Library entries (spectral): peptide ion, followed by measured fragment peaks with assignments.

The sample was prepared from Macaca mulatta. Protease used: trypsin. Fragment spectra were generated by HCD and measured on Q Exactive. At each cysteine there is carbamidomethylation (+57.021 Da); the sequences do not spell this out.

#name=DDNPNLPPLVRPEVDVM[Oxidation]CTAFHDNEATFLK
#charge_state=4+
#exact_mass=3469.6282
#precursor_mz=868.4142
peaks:
	'103.867','4'
	'103.905','7'
	'103.942','5'
	'120.081','12' = immonium F
	'129.102','8' = y1-H2O
	'130.086','6' = y1-NH3
	'147.113','15' = y1
	'167.082','5'
	'184.108','7' = int NP-CO
	'185.056','8'
	'200.139','4'
	'203.067','7' = a2
	'212.103','60' = int NP
	'230.077','4' = int DN
	'231.061','19' = b2
	'260.197','9' = y2
	'325.186','25' = int PNL
	'326.147','4' = int NPN
	'327.093','5' = b3-H2O
	'345.104','18' = b3
	'407.265','5' = y3
	'440.215','4'
	'442.157','7' = b4
	'452.141','8'
	'508.313','4' = y4
	'521.165','4'
	'522.149','4'
	'537.764','7' = y9 2+
	'539.172','13' = b5-NH3
	'556.199','8' = b5
	'579.351','4' = y5
	'624.266','4'
	'652.257','14' = b6-NH3
	'669.282','21' = b6
	'701.347','6'
	'701.591','6'
	'782.393','6' = y27 4+
	'782.640','13' = y27 4+ 13C
	'782.888','8' = y27 4+ 13C2
	'802.390','5'
	'802.642','4'
	'859.909','4'
	'881.435','5'
	'900.411','5' = y15 2+
	'902.441','11' = y23 3+
	'913.459','26'
	'928.800','4'
	'929.118','8'
	'934.796','100' = y24 3+
	'936.443','11'
	'937.463','7' = y8
	'951.490','5'
	'972.491','15' = y25 3+
	'1003.563','4'
	'1010.500','5' = y26 3+
	'1010.834','11' = y26 3+ 13C
	'1021.852','9'
	'1042.853','16' = y27 3+
	'1074.520','10' = y9
	'1199.054','4' = b21 2+
	'1221.602','5'
	'1329.120','5'
	'1353.664','4'
	'1401.677','5' = y24 2+
Match probability: 99%

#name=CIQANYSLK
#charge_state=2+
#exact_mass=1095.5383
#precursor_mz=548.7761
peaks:
	'101.071','5' = immonium Q
	'110.072','6'
	'116.016','2'
	'120.081','10'
	'127.087','3'
	'129.102','13' = y1-H2O
	'130.086','11' = y1-NH3
	'133.043','13' = a1
	'136.076','9' = immonium Y
	'143.118','3'
	'147.113','17' = y1
	'155.081','7'
	'155.117','7'
	'161.038','9'
	'166.061','6'
	'171.113','4'
	'173.128','29' = int SL-CO
	'183.113','7' = int SL-H2O
	'200.102','3' = int QA
	'200.139','2'
	'201.105','4'
	'201.123','6' = int SL
	'207.113','2'
	'223.155','3'
	'229.100','9'
	'234.123','5'
	'246.127','100' = a2
	'251.150','14'
	'257.093','3'
	'260.196','4' = y2
	'274.122','16' = b2
	'297.119','4'
	'307.143','4'
	'347.228','6' = y3
	'350.217','2'
	'402.180','2' = b3
	'408.226','2'
	'431.180','7'
	'454.178','2'
	'463.182','25'
	'465.243','4'
	'474.178','3'
	'491.692','8'
	'493.241','6'
	'510.293','5' = y4
	'529.202','4'
	'539.772','2' = precursor-H2O 2+
	'624.245','3'
	'624.335','5' = y5
	'634.321','12'
	'640.246','5'
	'660.405','6'
	'695.372','19' = y6
	'749.340','2'
	'764.299','2'
	'771.286','2'
	'805.417','6' = y7-H2O
	'806.404','20' = y7-NH3
	'823.430','29' = y7
	'828.301','8'
	'848.413','8'
	'895.455','7'
	'896.446','4'
	'936.508','2' = y8
Match probability: 99%

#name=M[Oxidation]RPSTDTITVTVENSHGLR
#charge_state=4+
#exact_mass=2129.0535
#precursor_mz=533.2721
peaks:
	'101.071','15'
	'102.055','15' = immonium E
	'110.072','8' = immonium H
	'120.081','23'
	'129.103','27'
	'130.087','5'
	'136.076','65'
	'147.112','6'
	'173.129','100'
	'175.120','20' = y1
	'183.113','5'
	'187.108','5'
	'187.144','33'
	'201.124','55'
	'215.139','19'
	'223.108','8'
	'239.097','13'
	'244.166','28'
	'251.101','6'
	'284.161','5' = int TVT-H2O
	'302.170','6' = int TVT
	'342.181','5' = y6 2+
	'345.224','8' = y3
	'382.685','16'
	'394.174','7' = b7-H2O 2+
	'403.180','8' = b7 2+
	'406.703','7' = y7 2+
	'436.719','6'
	'456.237','16' = y8 2+
	'458.194','5'
	'463.913','9'
	'470.259','8'
	'497.758','6' = y9-H2O 2+
	'498.253','8' = y9-NH3 2+
	'506.764','35' = y9 2+
	'518.832','6'
	'525.267','5'
	'525.517','6'
	'528.773','6' = precursor-H2O 4+
	'529.267','5'
	'536.281','8'
	'556.297','9' = y10 2+
	'566.278','6'
	'596.286','5'
	'598.373','26'
	'606.818','21' = y11 2+
	'619.592','7'
	'633.323','6'
	'646.833','5'
	'683.359','22' = y6
	'704.303','17' = b6
	'738.336','15'
	'741.347','7'
	'787.336','17' = b7-H2O
	'788.322','5' = b7-NH3
	'795.369','5' = y7-NH3
	'805.350','42' = b7
	'812.402','30' = y7
	'815.394','8'
	'851.413','9'
	'902.421','15'
	'911.468','9' = y8
	'1012.508','25' = y9
	'1751.574','5'
Match probability: 99%

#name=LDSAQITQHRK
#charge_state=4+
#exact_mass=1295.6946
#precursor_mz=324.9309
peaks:
	'101.071','17' = immonium Q
	'110.072','18' = immonium H
	'111.117','10'
	'118.857','6'
	'119.081','10'
	'120.056','7'
	'129.066','11'
	'129.103','11' = y1-H2O
	'130.065','9'
	'130.086','12' = y1-NH3
	'131.082','15' = int SA-CO
	'132.081','10'
	'147.113','15' = y1
	'149.024','7'
	'149.082','37'
	'158.086','65'
	'159.077','17' = int SA
	'180.100','31'
	'195.076','10'
	'197.129','18'
	'201.123','18' = a2
	'203.066','12' = int DS
	'229.118','78' = b2
	'230.111','8' = int TQ
	'246.125','18'
	'259.910','41'
	'276.156','32' = y4-NH3 2+
	'289.920','10'
	'298.139','33' = b3-H2O
	'303.212','16' = y2
	'307.052','13'
	'307.932','19'
	'312.180','17'
	'316.150','34' = b3
	'335.193','100' = y5 2+
	'369.177','10' = b4-H2O
	'391.736','43' = y6 2+
	'400.206','13'
	'404.216','9'
	'408.718','15'
	'436.353','9'
	'440.273','47' = y3
	'447.249','96' = y7-NH3 2+
	'452.235','17'
	'502.257','9'
	'512.963','9'
	'536.151','9'
	'558.163','8'
	'568.334','33' = y4
	'630.355','40'
	'669.374','18' = y5
	'670.386','11'
	'1008.624','9'
	'1025.825','10'
Match probability: 99%

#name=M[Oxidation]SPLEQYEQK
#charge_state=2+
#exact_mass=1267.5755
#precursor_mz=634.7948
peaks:
	'101.072','8' = immonium Q
	'110.072','41'
	'120.081','15'
	'125.071','11'
	'129.102','49' = y1-H2O
	'130.086','26' = y1-NH3
	'136.076','17' = immonium Y
	'143.082','40'
	'147.113','39' = y1
	'171.076','15' = b2-CH4SO
	'173.129','48'
	'175.119','12'
	'183.149','35' = int PL-CO
	'189.069','13'
	'195.075','9'
	'201.124','15'
	'207.080','79' = a2
	'211.145','8' = int PL
	'235.075','76' = b2
	'258.144','12' = y2-NH3
	'275.171','26' = y2
	'338.181','12'
	'339.057','7'
	'340.187','16' = int PLE
	'399.728','16'
	'400.216','36'
	'400.712','9'
	'404.215','8' = y3
	'406.259','7'
	'409.214','68'
	'503.754','10'
	'509.273','72'
	'517.761','76' = y8 2+
	'525.204','12'
	'549.291','40'
	'552.269','8' = y9-H2O 2+
	'567.276','16' = y4
	'576.266','11'
	'680.371','22'
	'695.334','16' = y5
	'731.373','14'
	'746.340','27'
	'817.415','16'
	'824.373','45' = y6
	'937.459','16' = y7
	'1034.517','100' = y8
	'1036.515','10'
Match probability: 99%